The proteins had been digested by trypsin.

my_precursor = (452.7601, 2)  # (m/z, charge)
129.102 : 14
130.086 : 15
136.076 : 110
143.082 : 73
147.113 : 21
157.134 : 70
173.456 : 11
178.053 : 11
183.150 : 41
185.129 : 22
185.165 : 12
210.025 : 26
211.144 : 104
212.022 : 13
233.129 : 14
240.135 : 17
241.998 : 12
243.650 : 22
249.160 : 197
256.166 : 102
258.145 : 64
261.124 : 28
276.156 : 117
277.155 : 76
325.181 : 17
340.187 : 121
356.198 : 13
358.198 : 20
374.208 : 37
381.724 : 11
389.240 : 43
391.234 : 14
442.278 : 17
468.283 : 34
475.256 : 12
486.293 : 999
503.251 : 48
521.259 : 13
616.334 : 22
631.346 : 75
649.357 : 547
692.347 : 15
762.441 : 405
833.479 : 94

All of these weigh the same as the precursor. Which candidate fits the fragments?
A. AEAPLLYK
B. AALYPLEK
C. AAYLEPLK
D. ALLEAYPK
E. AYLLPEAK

Result: B, AALYPLEK.

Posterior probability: 99%
Peaks accounted for:
147.113: y1
276.156: y2
389.240: y3
486.293: y4
243.650: y4²⁺
649.357: y5
325.181: y5²⁺
762.441: y6
381.724: y6²⁺
833.479: y7
143.082: b2
256.166: b3
129.102: y1-H2O
130.086: y1-NH3
258.145: y2-H2O
468.283: y4-H2O
631.346: y5-H2O
157.134: internal AL-CO
183.150: internal PL-CO
185.129: internal AL
211.144: internal PL
233.129: internal YP-CO
249.160: internal LY-CO
261.124: internal YP
277.155: internal LY
340.187: internal PLE
374.208: internal LYP
503.251: internal YPLE
136.076: Y immonium